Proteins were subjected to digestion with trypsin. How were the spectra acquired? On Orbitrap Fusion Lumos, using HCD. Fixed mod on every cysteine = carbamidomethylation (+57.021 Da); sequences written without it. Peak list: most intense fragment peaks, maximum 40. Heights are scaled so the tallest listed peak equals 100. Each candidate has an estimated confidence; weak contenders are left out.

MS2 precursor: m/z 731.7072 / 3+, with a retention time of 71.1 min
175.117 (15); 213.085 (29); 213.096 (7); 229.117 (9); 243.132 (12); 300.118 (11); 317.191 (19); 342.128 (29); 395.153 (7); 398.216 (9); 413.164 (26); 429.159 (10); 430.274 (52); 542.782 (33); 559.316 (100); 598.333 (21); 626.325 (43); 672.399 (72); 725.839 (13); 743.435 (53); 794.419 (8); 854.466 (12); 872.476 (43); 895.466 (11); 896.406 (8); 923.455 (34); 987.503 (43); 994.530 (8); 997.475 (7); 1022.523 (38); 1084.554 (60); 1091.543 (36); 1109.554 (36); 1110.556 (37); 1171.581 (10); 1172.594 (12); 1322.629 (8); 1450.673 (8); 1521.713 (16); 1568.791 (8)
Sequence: LDLFHPAEVSPDEAIELAAR (confidence 0.99)
Calculated monoisotopic mass: 2192.1113 Da
Precursor mass error: -5.3 ppm
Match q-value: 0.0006
Precursor neutral mass: 2192.100 Da
Termini: one end was not made by the enzyme
Assigned peaks:
175.117 (15) (y1); 213.085 (29) (int(PD)); 213.096 (7) (n/a); 229.117 (9) (b2); 243.132 (12) (int(IE)); 300.118 (11) (int(SPD)); 317.191 (19) (y3); 342.128 (29) (int(PDE)); 395.153 (7) (n/a); 398.216 (9) (int(LFH)); 413.164 (26) (int(PDEA)); 429.159 (10) (int(SPDE)); 430.274 (52) (y4); 542.782 (33) (y10 2+); 559.316 (100) (y5); 598.333 (21) (a5); 626.325 (43) (b5); 672.399 (72) (y6); 725.839 (13) (b13 2+); 743.435 (53) (y7); 794.419 (8) (b7); 854.466 (12) (y8-H2O); 872.476 (43) (y8); 895.466 (11) (a8); 896.406 (8) (n/a); 923.455 (34) (b8); 987.503 (43) (y9); 994.530 (8) (a9); 997.475 (7) (n/a); 1022.523 (38) (b9); 1084.554 (60) (y10); 1091.543 (36) (b10-H2O); 1109.554 (36) (b10); 1110.556 (37) (b10 M+1); 1171.581 (10) (y11); 1172.594 (12) (y11 M+1); 1322.629 (8) (n/a); 1450.673 (8) (b13); 1521.713 (16) (b14); 1568.791 (8) (n/a)